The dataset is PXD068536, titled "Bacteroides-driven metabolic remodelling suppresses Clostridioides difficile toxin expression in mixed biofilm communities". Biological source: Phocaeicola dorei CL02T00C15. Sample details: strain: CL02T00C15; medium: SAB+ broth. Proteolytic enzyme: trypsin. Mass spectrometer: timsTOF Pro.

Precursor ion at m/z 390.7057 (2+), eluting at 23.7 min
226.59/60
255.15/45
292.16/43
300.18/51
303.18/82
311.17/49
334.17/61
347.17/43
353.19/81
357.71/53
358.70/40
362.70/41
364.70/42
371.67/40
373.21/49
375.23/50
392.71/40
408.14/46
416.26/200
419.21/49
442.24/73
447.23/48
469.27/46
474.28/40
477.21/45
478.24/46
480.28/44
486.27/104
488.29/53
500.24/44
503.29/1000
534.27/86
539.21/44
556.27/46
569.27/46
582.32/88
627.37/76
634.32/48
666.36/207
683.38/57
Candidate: GGYSLQR
How sure: 98%
Lower-ranked matches: none close
Modifications: none
Mass error: +5.4 ppm
Explained intensity: 50%
Bonds covered: 4 of 6
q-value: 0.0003
Residues whose order the peaks leave open: Q6-R7
Annotation: {"y2": 303.18, "y3": 416.26, "y4": 503.29, "y5": 666.36, "b5": 478.24, "y4-NH3": 486.27, "y6-H2O^2": 353.19}